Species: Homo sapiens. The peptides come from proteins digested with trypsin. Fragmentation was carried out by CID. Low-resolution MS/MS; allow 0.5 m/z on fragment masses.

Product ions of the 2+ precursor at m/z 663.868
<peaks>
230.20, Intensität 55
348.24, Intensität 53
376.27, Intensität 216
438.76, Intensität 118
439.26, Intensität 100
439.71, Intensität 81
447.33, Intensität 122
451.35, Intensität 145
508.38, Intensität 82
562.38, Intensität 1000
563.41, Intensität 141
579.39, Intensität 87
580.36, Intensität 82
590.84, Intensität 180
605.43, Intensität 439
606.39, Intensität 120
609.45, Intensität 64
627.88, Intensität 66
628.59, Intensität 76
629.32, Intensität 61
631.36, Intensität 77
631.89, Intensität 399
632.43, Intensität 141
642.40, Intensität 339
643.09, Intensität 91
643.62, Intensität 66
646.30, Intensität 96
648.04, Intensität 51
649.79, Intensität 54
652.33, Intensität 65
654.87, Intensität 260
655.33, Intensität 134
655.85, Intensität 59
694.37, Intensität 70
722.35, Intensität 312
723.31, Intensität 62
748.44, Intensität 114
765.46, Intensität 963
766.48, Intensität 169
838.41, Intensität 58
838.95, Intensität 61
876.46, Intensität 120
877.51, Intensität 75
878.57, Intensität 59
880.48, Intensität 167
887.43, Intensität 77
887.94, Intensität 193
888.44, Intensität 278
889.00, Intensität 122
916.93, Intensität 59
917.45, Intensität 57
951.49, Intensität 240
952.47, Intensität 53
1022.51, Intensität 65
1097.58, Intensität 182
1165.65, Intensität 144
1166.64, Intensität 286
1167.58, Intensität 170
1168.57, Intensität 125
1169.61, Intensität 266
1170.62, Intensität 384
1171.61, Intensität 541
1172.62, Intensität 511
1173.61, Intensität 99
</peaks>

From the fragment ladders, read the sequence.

The precursor ion at m/z 663.868 carries charge 2+, so its neutral mass is 1325.721 Da.

y ladder (C-terminus first), start = water + proton (19.018):
y1 451.35: +432.33 = K(+304.21)
y2 508.38: +57.03 = G
y3 605.43: +97.05 = P
y4 765.46: +160.03 = C(+57.02)
y5 880.48: +115.02 = D
y6 951.49: +71.01 = A
Taking the last y ion from MH+ leaves 375.24 = A with the terminal +304.21

Take a proton (1.007) as the start and read the b series from the N-terminus:
b1 376.27: +375.26 = A with the terminal +304.21
b2 447.33: +71.06 = A
b3 562.38: +115.05 = D
b4 722.35: +159.97 = C(+57.02)
b6 876.46: +154.11 = possibly G + P (order not shown)
Last b ion to whole peptide (MH+, less water): 432.26 = K(+304.21)

The matched sequence, (+304.21)-AADC(+57.02)PGK(+304.21), has a theoretical mass of 1325.726 Da.

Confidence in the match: very strong
Ion assignments: 348.24 = a1; 376.27 = b1; 447.33 = b2; 451.35 = y1; 508.38 = y2; 562.38 = b3; 563.41 = b3 M+1; 605.43 = y3; 606.39 = y3 M+1; 654.87 = prec-18(2+); 694.37 = a4; 722.35 = b4; 723.31 = b4 M+1; 748.44 = y4-17; 765.46 = y4; 766.48 = y4 M+1; 876.46 = b6; 877.51 = b6 M+1; 880.48 = y5; 951.49 = y6; 952.47 = y6 M+1